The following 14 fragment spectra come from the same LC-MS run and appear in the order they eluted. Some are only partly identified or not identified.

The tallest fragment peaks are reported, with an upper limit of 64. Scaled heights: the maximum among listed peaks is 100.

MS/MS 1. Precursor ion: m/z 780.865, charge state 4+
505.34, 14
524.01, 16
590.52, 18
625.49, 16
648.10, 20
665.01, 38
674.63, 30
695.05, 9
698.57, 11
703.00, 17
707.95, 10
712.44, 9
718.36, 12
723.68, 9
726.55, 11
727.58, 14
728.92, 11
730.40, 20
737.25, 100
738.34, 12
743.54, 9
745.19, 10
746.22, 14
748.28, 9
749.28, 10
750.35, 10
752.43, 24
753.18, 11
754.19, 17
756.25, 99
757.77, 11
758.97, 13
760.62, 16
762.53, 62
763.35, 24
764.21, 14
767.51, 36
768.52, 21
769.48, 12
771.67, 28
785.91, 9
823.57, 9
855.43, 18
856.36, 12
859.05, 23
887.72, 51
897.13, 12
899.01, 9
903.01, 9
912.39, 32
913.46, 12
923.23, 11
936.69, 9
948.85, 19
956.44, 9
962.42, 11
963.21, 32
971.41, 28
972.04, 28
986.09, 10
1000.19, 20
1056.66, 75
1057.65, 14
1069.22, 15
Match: GGP[+15.9949]GERGEVGPP[+15.9949]GPAGFP[+15.9949]GAP[+15.9949]GQNGEP[+15.9949]GAKGER [speculative]
What each peak is:
505.34  b11++
665.01  y13++
674.63  b15++
703.00  b16++
730.40  y7
737.25  y23+++
756.25  b8 or y24+++
767.51  b17-H2O++
855.43  b9
856.36  b9 isotope
859.05  y17++
887.72  y18++
897.13  b20++
912.39  b10
913.46  b10 isotope
923.23  y19++
971.41  y20++
1000.19  y21++
1056.66  y22++

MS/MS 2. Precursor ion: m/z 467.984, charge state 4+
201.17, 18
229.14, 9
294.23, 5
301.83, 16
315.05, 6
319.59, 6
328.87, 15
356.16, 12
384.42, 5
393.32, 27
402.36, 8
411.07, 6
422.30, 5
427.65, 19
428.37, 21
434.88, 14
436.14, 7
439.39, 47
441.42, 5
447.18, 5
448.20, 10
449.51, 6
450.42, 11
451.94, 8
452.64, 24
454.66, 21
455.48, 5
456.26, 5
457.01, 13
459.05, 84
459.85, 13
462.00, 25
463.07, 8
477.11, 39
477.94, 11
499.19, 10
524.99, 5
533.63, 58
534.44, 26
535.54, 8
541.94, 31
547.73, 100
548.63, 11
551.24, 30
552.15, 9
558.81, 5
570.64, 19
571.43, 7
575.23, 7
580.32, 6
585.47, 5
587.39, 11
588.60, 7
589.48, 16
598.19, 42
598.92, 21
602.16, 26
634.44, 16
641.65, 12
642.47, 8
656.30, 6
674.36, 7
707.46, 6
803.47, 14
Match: DLKETSEIVHN[+0.9840]GNHFK [good]
What each peak is:
201.17  a2
229.14  b2
301.83  y5++
427.65  y7++
459.05  b8++
462.00  y12+++
477.11  y8++
533.63  y9++
547.73  y14+++
587.39  b5
598.19  y10++
602.16  y5
634.44  b11++
656.30  b6-H2O
674.36  b6
803.47  b7

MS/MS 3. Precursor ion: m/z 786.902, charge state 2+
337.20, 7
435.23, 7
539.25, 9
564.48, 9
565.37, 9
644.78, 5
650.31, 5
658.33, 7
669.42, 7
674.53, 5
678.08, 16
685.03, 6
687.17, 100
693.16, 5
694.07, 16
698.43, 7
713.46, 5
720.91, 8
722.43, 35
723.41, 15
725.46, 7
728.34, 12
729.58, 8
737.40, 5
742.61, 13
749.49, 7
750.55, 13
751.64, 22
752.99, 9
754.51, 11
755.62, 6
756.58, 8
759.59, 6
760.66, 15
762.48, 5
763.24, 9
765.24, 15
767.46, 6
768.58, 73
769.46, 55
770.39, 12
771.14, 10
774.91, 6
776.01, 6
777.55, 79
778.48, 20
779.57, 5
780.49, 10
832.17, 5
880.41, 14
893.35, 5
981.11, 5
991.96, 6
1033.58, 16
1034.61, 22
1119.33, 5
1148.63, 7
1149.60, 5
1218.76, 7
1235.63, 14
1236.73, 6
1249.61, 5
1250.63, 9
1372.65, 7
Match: AQHSDNNIKELFR via the M+1 peak [firm]
What each peak is:
337.20  b3
435.23  y3
539.25  b5
564.48  y4
674.53  y5-H2O
678.08  y11-H2O++
687.17  y11++
749.49  b7-H2O
767.46  b7
777.55  p-H2O++
880.41  b8
1033.58  y8
1148.63  y9
1149.60  y9 isotope
1218.76  y10-NH3
1235.63  y10
1236.73  y10 isotope
1250.63  b11
1372.65  y11

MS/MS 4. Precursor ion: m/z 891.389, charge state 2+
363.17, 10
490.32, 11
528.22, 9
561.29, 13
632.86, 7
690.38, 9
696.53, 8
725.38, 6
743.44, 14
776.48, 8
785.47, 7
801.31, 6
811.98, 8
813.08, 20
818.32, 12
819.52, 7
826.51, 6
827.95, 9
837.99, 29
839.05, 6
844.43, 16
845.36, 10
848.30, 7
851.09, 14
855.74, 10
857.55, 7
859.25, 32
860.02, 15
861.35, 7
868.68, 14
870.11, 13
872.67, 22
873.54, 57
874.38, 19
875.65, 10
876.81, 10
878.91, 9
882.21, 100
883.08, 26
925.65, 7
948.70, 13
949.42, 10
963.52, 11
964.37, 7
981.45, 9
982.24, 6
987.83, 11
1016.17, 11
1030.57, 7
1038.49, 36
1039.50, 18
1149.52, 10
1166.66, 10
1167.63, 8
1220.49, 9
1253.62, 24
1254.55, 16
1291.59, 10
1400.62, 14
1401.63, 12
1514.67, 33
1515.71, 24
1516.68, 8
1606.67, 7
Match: HENFSQGYQEAWER via the M+1 peak [firm]
What each peak is:
363.17  b3-H2O
490.32  y3
528.22  b4
561.29  y4
690.38  y5
725.38  b6-H2O
743.44  b6
801.31  y6-NH3
818.32  y6
882.21  p-H2O++
963.52  b8 or y7-H2O
981.45  y7
1038.49  y8
1039.50  y8 isotope
1149.52  y9-NH3
1166.66  y9
1167.63  y9 isotope
1220.49  b10
1253.62  y10
1254.55  y10 isotope
1291.59  b11
1400.62  y11
1401.63  y11 isotope
1514.67  y12
1515.71  y12 isotope
1606.67  b13

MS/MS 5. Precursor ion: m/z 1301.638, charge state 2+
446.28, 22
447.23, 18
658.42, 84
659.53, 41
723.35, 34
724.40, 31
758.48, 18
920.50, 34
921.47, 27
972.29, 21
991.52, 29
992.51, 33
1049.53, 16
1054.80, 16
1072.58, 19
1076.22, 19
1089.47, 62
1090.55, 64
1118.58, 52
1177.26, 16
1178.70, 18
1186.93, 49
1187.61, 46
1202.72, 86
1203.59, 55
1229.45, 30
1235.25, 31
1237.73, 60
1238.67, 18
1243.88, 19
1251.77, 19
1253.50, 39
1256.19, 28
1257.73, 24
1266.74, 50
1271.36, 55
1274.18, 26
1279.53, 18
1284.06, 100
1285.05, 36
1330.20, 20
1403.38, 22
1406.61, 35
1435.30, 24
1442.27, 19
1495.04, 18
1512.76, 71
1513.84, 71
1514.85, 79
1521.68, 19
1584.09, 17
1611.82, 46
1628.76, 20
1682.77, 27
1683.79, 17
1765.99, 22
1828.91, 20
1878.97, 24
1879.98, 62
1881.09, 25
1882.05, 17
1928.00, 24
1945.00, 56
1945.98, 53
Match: KTHIQDN[+0.9840]HDGTYTVAYVPDLTGR [tentative]; or KTHIQ[+0.9840]DNHDGTYTVAYVPDLTGR [speculative]
What each peak is under the best match:
446.28  y4
658.42  y6
659.53  y6 isotope
723.35  b6
920.50  y8
991.52  y9
1072.58  b9-H2O
1090.55  b9
1118.58  y20++
1237.73  y22++
1512.76  y14 or b13
1611.82  b14
1682.77  b15
1683.79  b15 isotope
1828.91  b16-NH3
1879.98  y17
1881.09  y17 isotope
1928.00  b17-NH3
1945.00  b17
1945.98  b17 isotope

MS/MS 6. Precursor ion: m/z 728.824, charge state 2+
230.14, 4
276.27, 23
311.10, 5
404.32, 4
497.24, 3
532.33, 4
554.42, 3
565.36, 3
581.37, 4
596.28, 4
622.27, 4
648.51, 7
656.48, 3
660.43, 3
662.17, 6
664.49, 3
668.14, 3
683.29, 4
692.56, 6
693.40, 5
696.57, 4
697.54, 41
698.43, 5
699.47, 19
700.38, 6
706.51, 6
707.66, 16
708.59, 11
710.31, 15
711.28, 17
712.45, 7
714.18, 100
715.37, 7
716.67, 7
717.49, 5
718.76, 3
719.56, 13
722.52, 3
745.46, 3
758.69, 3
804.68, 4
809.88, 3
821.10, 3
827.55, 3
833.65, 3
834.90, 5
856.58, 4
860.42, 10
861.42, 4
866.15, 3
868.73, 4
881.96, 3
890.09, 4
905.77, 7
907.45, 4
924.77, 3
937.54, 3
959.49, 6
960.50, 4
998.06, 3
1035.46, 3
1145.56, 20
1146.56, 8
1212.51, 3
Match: YM[+15.9949]WVDNVQC[+57.0215]PK via the M+1 peak [firm]
What each peak is:
311.10  b2
404.32  y3
497.24  b3
532.33  y4
596.28  b4
711.28  b5
712.45  b5 isotope
719.56  p-H2O++
745.46  y6
860.42  y7
861.42  y7 isotope
907.45  b7-NH3
959.49  y8
960.50  y8 isotope
1035.46  b8-NH3
1145.56  y9
1146.56  y9 isotope
1212.51  b9

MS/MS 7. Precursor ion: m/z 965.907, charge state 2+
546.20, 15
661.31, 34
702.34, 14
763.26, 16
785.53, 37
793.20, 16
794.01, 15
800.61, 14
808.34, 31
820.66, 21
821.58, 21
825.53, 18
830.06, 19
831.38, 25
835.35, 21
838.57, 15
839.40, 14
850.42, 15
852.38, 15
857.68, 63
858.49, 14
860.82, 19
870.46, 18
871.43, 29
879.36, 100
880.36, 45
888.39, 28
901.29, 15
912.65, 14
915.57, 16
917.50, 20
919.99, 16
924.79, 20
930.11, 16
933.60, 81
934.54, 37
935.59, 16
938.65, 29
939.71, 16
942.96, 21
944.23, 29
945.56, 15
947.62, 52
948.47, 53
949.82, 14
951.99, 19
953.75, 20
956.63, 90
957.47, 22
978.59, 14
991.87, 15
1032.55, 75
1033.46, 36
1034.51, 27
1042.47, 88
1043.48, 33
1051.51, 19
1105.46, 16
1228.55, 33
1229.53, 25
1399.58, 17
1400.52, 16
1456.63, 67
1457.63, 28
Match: SEGSLGGNWYAM[+15.9949]DNAGER via the M+1 peak [firm]
What each peak is:
546.20  y5
661.31  y6
702.34  b8
785.53  y14++
808.34  y7
857.68  y16++
870.46  b9-H2O
871.43  b9-NH3
879.36  y8
880.36  y8 isotope
888.39  b9
956.63  p-H2O++
1042.47  y9
1043.48  y9 isotope
1051.51  b10
1105.46  b11-NH3
1228.55  y10
1229.53  y10 isotope
1399.58  y12
1400.52  y12 isotope
1456.63  y13
1457.63  y13 isotope

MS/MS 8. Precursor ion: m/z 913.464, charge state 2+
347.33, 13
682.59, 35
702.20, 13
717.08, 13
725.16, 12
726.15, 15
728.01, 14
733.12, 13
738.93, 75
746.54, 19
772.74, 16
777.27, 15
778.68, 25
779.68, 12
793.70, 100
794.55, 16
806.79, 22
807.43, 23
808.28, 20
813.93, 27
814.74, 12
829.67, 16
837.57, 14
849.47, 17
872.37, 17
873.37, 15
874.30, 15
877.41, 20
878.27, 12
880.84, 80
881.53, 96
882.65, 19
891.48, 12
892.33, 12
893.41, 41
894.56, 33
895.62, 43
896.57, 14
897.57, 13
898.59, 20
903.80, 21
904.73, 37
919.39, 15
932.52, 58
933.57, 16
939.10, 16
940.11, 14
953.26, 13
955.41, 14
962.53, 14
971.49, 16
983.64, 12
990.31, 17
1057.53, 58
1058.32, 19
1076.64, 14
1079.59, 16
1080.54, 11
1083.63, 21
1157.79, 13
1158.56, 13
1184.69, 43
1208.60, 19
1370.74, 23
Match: VLM[+15.9949]EKEFPGFLENQK via the M+1 peak [firm]
What each peak is:
746.54  b6
778.68  y6
779.68  y6 isotope
893.41  b7
932.52  y8
933.57  y8 isotope
1079.59  y9
1080.54  y9 isotope
1208.60  y10

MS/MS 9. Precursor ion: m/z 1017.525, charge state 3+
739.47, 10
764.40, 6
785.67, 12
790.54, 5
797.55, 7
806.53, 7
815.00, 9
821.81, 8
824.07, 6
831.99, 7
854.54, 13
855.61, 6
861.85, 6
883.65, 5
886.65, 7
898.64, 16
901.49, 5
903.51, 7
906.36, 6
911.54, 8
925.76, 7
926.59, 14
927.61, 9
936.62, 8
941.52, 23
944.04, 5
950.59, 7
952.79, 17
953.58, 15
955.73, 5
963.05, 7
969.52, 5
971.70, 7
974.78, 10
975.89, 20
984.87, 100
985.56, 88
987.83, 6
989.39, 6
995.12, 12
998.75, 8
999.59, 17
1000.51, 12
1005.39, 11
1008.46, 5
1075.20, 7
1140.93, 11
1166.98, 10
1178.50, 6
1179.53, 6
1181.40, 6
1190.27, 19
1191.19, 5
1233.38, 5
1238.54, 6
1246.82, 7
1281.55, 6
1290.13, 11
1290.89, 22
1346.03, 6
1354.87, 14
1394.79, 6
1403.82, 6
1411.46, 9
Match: EVLESLTEEAVKEDNSVHWTRPQKPK via the M+1 peak [firm]
What each peak is:
739.47  y12++
854.54  y7
855.61  y7 isotope
901.49  b8
941.52  y24+++
1005.39  b18++
1075.20  y18++
1190.27  y20++
1246.82  y21++
1290.13  y22++
1354.87  y23++
1403.82  b24++
1411.46  y24++

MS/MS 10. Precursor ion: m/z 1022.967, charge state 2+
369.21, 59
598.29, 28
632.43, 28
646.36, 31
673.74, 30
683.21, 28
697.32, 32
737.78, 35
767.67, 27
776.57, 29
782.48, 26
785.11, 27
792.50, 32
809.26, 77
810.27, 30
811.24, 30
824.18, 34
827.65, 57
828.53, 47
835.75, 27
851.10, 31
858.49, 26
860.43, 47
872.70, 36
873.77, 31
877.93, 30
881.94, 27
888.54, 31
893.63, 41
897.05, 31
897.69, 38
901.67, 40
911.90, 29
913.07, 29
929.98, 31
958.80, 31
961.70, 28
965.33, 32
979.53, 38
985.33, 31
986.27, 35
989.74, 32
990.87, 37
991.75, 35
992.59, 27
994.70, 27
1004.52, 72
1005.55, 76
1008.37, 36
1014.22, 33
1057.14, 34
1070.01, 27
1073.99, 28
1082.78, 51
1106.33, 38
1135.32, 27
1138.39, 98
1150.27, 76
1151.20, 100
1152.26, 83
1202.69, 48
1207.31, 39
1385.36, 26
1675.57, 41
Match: SVLGNNFC[+57.0215]EYYVNDPPR via the M+1 peak [fair]
What each peak is:
369.21  y3
598.29  y5
697.32  y6
860.43  y7
1014.22  p-NH3++
1135.32  y9-NH3
1675.57  b14

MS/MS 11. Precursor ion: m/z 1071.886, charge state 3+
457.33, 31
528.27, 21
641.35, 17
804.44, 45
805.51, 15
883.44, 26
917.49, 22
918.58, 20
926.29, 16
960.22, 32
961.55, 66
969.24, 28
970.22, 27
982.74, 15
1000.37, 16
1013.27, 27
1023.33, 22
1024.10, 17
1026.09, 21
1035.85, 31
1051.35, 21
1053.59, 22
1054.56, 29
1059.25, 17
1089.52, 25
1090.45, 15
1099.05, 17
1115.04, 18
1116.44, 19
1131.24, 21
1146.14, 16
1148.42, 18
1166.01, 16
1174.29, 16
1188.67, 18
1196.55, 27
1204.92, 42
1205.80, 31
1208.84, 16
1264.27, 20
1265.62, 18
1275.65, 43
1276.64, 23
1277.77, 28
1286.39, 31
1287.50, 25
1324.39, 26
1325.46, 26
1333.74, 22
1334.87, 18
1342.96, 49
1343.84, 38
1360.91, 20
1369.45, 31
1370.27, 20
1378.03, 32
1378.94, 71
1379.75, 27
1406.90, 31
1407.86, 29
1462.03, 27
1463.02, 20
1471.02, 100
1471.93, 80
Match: RNEPLASYLGYTVNSATVSGDVLYIAGQPR via the M+2 peak [speculative]; or RNEPLASYLGYTVN[+0.9840]SATVSGDVLYIAGQPR via the M+1 peak [speculative]; or RN[+0.9840]EPLASYLGYTVNSATVSGDVLYIAGQPR via the M+1 peak [speculative]
A deamidated peptide is hard to tell from a heavier isotope of the unmodified one.
What each peak is under the best match:
457.33  y4
528.27  y5
641.35  y6
804.44  y7
805.51  y7 isotope
917.49  y8
960.22  b18-H2O++
969.24  b18++
1089.52  b21-H2O++
1148.42  b22++
1188.67  y11
1204.92  b23++
1275.65  y12
1276.64  y12 isotope
1286.39  b24++
1333.74  b25-H2O++
1342.96  b25++
1369.45  b26-H2O++
1378.03  b26++
1406.90  y27++ or b27++
1471.02  b28++

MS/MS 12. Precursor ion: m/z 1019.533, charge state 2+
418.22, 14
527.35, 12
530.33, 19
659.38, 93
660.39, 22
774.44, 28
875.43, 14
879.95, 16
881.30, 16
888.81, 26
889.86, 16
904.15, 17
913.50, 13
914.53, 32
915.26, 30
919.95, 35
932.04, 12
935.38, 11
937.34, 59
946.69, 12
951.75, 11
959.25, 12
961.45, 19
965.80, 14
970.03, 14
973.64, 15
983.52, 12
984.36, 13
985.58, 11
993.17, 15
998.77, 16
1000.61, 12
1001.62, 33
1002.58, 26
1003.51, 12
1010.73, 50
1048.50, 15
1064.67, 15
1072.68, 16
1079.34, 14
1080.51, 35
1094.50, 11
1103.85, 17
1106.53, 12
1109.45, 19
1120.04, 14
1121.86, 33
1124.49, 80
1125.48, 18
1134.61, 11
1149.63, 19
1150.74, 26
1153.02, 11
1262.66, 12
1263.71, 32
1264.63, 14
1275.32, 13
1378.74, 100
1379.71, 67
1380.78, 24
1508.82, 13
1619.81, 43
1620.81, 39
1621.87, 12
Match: FNRPFLLFVEDELNQR via the M+1 peak [firm]
What each peak is:
418.22  b3
530.33  y4
659.38  y5
660.39  y5 isotope
774.44  y6
932.04  b15++
1134.61  b9
1149.63  y9
1262.66  y10
1263.71  b10
1264.63  b10 isotope
1378.74  b11
1379.71  b11 isotope
1619.81  y13

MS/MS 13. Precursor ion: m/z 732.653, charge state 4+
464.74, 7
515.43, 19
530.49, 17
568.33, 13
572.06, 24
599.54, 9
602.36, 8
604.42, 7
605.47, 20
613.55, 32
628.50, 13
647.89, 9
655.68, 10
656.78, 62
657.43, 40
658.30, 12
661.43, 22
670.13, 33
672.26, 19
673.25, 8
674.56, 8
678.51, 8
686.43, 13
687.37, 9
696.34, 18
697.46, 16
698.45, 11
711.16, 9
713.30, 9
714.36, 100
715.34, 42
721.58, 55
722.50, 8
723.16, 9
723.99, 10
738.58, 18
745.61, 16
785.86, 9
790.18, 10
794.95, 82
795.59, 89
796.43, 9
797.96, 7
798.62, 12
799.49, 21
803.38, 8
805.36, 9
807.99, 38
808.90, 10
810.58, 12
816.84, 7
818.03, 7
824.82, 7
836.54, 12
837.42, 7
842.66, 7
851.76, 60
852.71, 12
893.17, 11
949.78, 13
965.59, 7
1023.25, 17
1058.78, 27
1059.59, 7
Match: LKDINNIADDLLFEGLLTPEGTQIRK via the M+1 peak [firm]
What each peak is:
464.74  y8++
515.43  y9++
572.06  y10++
613.55  b11++
628.50  y11++ or y5-NH3
670.13  b12++
721.58  y13++
794.95  y14++
807.99  b14++
836.54  b15++
842.66  y15-H2O++
851.76  y15++
893.17  b16++
949.78  b17++
965.59  y17++
1023.25  y18++
1058.78  y19++

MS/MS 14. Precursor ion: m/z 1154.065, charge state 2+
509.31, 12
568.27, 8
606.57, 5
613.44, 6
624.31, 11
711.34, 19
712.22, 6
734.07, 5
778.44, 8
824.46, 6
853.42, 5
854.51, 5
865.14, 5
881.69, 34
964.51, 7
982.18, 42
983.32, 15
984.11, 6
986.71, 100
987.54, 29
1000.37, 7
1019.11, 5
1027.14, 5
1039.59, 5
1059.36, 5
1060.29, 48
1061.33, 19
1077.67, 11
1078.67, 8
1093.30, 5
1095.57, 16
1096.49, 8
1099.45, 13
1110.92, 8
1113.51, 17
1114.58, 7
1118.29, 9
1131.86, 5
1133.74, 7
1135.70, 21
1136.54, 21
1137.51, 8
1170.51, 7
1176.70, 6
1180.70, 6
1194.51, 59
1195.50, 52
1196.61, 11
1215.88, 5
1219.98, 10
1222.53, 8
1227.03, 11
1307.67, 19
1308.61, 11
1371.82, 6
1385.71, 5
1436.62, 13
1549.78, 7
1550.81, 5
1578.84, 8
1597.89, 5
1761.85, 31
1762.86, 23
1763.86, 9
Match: STFPLPDLELPSWLSN[+0.9840]GNYR [good]
What each peak is:
509.31  y4
624.31  y5
711.34  y6
712.22  y6 isotope
824.46  y7
853.42  b8-H2O
881.69  y15++
986.71  y17++
1000.37  b9
1060.29  y18++
1095.57  b10-H2O
1096.49  b10-H2O isotope
1110.92  y19++
1113.51  b10
1114.58  b10 isotope
1176.70  y10-H2O
1194.51  y10
1195.50  y10 isotope
1307.67  y11
1308.61  y11 isotope
1436.62  y12
1549.78  y13
1550.81  y13 isotope
1578.84  b14-H2O
1761.85  y15
1762.86  y15 isotope

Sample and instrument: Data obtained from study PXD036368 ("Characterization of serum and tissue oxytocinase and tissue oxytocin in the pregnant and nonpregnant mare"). The sample derives from Equus caballus. The study characterizes oxytocinase (LNPEP) and oxytocin (OXT) in mares across reproductive states and tissues. For LC-MS/MS, SDS-PAGE gel bands at the expected molecular weights of LNPEP (about 115-150 kDa) and OXT (about 10-17 kDa) were excised from equine tissue extracts to confirm protein identity. Tissue homogenized in RIPA buffer, SDS-PAGE, gel bands excised, in-gel trypsin digestion; nanoLC on PepMap C18 with a 60 min gradient, Orbitrap Fusion positive mode, DDA with CID ion-trap MS/MS. Digestion was done with trypsin. Data were collected on Orbitrap Fusion. Fragments were measured at unit resolution, so match them within 0.5 m/z.